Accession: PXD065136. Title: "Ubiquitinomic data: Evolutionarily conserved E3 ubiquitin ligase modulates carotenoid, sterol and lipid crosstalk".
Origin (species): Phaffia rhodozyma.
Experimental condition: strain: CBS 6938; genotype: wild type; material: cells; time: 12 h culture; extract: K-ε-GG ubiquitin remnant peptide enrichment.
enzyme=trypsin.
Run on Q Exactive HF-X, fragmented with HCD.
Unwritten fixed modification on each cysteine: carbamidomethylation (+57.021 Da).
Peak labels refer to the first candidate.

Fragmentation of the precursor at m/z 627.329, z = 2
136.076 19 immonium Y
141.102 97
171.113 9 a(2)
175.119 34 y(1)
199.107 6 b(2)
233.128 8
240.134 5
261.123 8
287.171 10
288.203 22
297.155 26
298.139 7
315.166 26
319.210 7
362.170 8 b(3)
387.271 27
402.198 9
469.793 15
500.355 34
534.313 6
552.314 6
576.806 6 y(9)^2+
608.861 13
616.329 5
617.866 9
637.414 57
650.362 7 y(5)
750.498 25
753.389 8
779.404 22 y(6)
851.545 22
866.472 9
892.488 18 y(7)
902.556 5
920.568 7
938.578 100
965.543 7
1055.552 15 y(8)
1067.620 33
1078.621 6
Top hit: TPYIEQYLAR - firm, 99%
PTMs: none
Elemental formula: C58H88N14O17
Matched intensity: 19%
Bond coverage: 6 of 9
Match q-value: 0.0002
Protein: Nuclear pore complex, Nup155 component (D Nup154, sc Nup157/Nup170) (A0A0F7SWC5)
Organism: Phaffia rhodozyma
Measured neutral mass: 1252.643 Da
Order not shown by the fragments: Q6-A9